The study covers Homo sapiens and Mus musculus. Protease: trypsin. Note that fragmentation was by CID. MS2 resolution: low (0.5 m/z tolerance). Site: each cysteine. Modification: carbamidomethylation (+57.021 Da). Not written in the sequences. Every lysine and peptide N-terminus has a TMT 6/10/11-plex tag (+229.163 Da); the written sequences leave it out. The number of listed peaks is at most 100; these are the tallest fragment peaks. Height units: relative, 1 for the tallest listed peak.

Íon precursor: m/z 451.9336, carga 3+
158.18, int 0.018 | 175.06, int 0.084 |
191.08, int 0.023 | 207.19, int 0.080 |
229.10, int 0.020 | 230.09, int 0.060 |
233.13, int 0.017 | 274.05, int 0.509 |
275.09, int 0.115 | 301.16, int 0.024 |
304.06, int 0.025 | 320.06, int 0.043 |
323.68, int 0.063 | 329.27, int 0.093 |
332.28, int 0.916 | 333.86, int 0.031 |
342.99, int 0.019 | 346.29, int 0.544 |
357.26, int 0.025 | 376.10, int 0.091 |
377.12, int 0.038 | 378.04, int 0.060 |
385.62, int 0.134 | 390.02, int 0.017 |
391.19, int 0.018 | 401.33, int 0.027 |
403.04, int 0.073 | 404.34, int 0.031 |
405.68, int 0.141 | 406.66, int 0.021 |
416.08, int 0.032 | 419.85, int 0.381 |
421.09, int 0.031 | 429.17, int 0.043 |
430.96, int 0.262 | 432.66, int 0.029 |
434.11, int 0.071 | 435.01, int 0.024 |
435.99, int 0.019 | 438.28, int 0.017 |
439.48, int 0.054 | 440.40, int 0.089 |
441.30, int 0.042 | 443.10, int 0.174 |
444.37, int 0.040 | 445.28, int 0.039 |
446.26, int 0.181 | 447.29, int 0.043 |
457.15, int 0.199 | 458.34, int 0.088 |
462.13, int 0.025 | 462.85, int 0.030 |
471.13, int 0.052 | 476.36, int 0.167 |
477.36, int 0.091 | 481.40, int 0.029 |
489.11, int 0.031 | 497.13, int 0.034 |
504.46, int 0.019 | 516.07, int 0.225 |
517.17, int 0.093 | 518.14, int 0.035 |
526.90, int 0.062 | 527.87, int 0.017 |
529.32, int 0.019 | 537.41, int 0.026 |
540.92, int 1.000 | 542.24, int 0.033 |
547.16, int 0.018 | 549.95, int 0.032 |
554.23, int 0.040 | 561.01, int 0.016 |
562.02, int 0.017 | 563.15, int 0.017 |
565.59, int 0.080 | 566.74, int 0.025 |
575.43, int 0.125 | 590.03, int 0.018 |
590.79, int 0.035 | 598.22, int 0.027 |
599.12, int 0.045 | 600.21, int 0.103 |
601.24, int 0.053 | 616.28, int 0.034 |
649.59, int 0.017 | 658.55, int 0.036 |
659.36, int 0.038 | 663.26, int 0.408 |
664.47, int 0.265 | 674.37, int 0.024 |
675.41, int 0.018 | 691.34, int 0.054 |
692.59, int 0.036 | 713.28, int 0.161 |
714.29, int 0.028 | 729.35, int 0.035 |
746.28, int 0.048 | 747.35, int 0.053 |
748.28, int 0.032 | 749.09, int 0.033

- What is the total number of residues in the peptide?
  9 residues in total.

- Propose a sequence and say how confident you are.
  VQPHFIEVR (confidence 0.99)

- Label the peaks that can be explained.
  y1 = 175.06; y2 = 274.05; a1 = 301.16; b1 = 329.27; y5++ = 332.28; b4++ = 346.29; y3 = 403.04; b5++ = 419.85; a2 = 429.17; b2 = 457.15; b6++ = 476.36; y4 = 516.07; y4 13C = 517.17; b7++ = 540.92; b3 = 554.23; y5 = 663.26; b4 = 691.34

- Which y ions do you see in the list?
  y1, y2, y3, y4 and y5.

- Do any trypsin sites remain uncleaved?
  Missed sites: 0.

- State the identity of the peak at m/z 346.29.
  The signal at m/z 346.29 is annotated b4++: the first 4 residues (VQPH), charge 2+.